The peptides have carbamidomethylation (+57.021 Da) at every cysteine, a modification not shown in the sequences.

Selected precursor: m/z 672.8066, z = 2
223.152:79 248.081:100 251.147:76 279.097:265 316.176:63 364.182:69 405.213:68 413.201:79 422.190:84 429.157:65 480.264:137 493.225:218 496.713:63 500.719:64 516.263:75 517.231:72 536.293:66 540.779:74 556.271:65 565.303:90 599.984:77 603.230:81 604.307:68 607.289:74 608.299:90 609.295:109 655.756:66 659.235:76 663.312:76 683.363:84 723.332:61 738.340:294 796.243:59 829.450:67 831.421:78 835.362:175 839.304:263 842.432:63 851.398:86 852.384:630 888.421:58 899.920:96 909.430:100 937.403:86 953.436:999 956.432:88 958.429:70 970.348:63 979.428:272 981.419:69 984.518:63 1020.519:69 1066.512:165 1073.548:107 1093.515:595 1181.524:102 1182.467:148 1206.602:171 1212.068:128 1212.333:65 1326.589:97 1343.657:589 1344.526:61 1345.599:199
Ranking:
1. YDITNEESFAR: confident, 99%
Mods: none
Theoretical neutral mass: 1343.5994 Da
Share of listed intensity explained: 36%
Bonds covered: 7 of 10
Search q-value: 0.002
Observed mass: 1343.599 Da
Termini: one end was not made by the enzyme
Order not fixed by the main ion series: S8-R11
Fragment matches:
| m/z | ion |
|---|---|
| 279.097 | b_2 |
| 364.182 | a_3 |
| 480.264 | y_4 |
| 493.225 | b_4 |
| 609.295 | y_5 |
| 738.340 | y_6 |
| 835.362 | y_7-17 |
| 852.384 | y_7 |
| 953.436 | y_8 |
| 1066.512 | y_9 |
| 1181.524 | y_10 |

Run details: Sample: Mus musculus. Sample details: material: sperm from caudal epididymis; time: 8 weeks old; multiplexed genotypes: Tmem232 knockout and wild type. The protease here was trypsin. The spectra were recorded on timsTOF Pro. Charge deconvolution was applied to those fragments whose charge was readable.